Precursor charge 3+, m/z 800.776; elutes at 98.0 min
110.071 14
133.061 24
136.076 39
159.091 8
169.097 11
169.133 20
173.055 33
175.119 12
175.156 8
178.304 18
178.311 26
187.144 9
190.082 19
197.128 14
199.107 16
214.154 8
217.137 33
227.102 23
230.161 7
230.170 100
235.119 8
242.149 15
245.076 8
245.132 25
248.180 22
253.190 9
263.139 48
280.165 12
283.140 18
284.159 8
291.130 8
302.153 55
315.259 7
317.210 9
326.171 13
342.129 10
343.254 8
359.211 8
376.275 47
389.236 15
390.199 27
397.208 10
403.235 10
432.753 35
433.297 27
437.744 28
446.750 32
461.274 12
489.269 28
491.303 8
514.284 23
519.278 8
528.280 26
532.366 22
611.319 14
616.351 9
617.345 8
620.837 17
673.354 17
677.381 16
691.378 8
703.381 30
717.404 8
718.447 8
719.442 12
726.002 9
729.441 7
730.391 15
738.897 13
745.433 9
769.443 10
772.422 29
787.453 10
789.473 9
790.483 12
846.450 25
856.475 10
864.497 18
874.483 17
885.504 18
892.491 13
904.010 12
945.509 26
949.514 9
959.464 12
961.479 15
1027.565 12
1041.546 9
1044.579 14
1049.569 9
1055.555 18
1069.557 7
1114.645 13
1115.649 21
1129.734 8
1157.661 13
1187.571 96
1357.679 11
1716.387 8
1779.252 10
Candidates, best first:
#1 [TMT6plex]-C[Carbamidomethyl]VPSVIYTHPEVAWVGK[TMT6plex]	99%
Mods: a TMT 6/10/11-plex tag on the N-terminus, carbamidomethylation on C1 and a TMT 6/10/11-plex tag on K17
Calculated mass: 2399.3077 Da
Bonds covered: 10 of 16
Source protein: Dihydrolipoyl dehydrogenase, mitochondrial (Dld, O08749)
Residues: 388-404
Protein's organism: Mus musculus
Peptide ends: one end was not made by the enzyme
Peaks accounted for:
m/z 230.170: whole tag
m/z 376.275: y1
m/z 136.076: immonium Y
m/z 772.422: b5
m/z 489.269: b2
m/z 433.297: y2
m/z 390.199: b1
m/z 532.366: y3
m/z 885.504: b6
m/z 673.354: b4
m/z 110.071: immonium H
m/z 1114.645: y8
m/z 461.274: a2
m/z 159.091: immonium W
m/z 718.447: y4
m/z 617.345: y9-H2O++

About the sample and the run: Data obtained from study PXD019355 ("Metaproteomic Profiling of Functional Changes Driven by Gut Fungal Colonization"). Species: Mus musculus. Conditions of this sample: material: jejunal tissue. Protein digestion was performed with trypsin. Instrument: Orbitrap Fusion Lumos, HCD.